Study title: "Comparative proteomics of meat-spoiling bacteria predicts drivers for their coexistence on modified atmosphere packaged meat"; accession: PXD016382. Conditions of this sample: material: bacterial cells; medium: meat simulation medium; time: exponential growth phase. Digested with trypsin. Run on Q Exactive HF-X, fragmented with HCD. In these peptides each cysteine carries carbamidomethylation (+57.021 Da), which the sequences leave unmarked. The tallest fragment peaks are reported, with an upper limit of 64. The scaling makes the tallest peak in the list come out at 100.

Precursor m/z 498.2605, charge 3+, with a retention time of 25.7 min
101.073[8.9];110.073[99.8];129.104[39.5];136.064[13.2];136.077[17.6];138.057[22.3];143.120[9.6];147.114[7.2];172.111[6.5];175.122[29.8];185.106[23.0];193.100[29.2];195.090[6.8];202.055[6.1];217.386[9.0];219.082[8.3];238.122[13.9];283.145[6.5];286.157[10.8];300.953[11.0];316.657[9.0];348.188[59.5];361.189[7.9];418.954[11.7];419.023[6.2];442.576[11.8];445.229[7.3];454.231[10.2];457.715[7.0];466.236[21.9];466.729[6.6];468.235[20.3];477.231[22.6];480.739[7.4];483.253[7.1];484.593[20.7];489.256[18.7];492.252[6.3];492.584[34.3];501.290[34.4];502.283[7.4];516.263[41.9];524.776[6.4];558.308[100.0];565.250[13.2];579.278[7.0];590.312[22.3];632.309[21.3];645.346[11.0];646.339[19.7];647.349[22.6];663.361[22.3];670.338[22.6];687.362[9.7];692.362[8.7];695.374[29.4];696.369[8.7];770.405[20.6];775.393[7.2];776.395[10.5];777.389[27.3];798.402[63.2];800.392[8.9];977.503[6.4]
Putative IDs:
#1 (+27.99)-RPYAPGQHGPTQR	moderate, 80%
#2 none of these	very low, 20%
Measured neutral mass: 1491.760 Da
Peak labels:
| m/z | ion |
|---|---|
| 101.073 | Q immonium |
| 110.073 | H immonium |
| 136.077 | Y immonium |
| 175.122 | y1 |
| 185.106 | b1 |
| 195.090 | int. HG |
| 283.145 | int. PGQ |
| 286.157 | y2-NH3 |
| 348.188 | y6++ |
| 445.229 | b3 |
| 468.235 | b8++ |
| 477.231 | int. PGQHG |
| 480.739 | y9-NH3++ |
| 489.256 | y9++ |
| 492.252 | parent-H2O+++ |
| 492.584 | parent-NH3+++ |
| 501.290 | y4 |
| 516.263 | b4 |
| 524.776 | y10++ |
| 558.308 | y5 |
| 670.338 | b6 |
| 695.374 | y6 |
| 770.405 | a7 |
| 798.402 | b7 |
| 977.503 | y9 |